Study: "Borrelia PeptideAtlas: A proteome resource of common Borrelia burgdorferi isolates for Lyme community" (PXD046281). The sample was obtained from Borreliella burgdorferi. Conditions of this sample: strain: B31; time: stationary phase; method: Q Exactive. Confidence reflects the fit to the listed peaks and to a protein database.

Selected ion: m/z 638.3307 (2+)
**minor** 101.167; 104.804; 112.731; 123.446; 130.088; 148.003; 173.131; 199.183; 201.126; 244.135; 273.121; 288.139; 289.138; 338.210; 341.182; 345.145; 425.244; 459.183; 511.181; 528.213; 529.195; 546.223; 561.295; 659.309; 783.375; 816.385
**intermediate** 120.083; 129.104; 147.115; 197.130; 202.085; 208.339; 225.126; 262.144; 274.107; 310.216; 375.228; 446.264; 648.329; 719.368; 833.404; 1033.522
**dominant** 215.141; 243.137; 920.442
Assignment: unknown
Precursor neutral mass: 1274.647 Da